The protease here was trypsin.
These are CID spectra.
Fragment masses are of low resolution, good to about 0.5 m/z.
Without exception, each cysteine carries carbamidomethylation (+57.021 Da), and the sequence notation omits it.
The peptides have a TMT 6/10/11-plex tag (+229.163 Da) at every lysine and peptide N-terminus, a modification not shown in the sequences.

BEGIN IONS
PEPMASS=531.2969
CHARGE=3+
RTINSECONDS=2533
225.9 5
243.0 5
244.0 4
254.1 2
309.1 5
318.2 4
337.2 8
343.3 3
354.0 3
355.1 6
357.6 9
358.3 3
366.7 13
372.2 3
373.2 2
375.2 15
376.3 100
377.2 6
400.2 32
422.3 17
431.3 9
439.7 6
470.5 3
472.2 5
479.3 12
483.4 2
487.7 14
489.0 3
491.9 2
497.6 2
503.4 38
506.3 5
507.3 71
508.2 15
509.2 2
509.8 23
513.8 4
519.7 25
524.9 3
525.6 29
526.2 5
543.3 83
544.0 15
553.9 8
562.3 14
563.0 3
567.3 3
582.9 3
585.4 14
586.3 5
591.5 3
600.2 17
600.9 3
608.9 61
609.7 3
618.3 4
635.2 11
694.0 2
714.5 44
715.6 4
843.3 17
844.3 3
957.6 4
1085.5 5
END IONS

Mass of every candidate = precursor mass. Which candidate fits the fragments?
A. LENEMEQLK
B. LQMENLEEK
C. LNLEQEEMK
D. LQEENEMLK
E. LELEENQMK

Candidate E: LELEENQMK. Count of matched b and y ions: 9 for A, 4 for B, 6 for C, 6 for D and 14 for E.

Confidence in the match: 0.99
Fragment assignments: 376.3 (y1), 507.3 (y2), 318.2 (y3²⁺), 375.2 (y4²⁺), 439.7 (y5²⁺), 343.3 (b1), 472.2 (b2), 585.4 (b3), 714.5 (b4), 357.6 (b4²⁺), 843.3 (b5), 422.3 (b5²⁺), 957.6 (b6), 479.3 (b6²⁺), 1085.5 (b7), 543.3 (b7²⁺), 608.9 (b8²⁺), 618.3 (y3-NH3), 525.6 (parent-H2O³⁺), 377.2 (y1+i), 508.2 (y2+i), 586.3 (b3+i), 715.6 (b4+i), 844.3 (b5+i)